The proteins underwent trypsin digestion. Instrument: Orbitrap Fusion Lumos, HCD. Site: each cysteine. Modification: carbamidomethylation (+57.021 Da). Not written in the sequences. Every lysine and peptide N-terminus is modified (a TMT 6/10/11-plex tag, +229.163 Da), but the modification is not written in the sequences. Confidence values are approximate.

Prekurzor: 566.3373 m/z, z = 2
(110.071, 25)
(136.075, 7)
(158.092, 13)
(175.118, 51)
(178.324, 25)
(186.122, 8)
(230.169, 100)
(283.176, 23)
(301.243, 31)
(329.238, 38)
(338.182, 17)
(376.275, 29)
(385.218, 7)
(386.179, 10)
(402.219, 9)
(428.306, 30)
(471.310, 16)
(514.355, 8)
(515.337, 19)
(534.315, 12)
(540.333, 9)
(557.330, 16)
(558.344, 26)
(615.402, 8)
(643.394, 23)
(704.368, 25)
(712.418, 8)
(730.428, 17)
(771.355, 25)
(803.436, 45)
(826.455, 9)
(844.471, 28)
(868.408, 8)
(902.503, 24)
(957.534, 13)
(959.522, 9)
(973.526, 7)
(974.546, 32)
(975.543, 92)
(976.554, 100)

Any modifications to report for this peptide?
No modification to report.

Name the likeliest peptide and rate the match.
- VVSQSNLR (near certain, 99%)

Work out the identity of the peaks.
158.092 → y1-17
175.118 → y1
230.169 → whole tag
301.243 → a1
329.238 → b1
385.218 → y3-17
402.219 → y7^2
428.306 → b2
515.337 → b3
557.330 → parent-18^2
615.402 → a4
643.394 → b4
704.368 → y6
712.418 → b5-18
730.428 → b5
803.436 → y7
826.455 → b6-18
844.471 → b6

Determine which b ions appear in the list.
b1, b2, b3, b4, b5 and b6.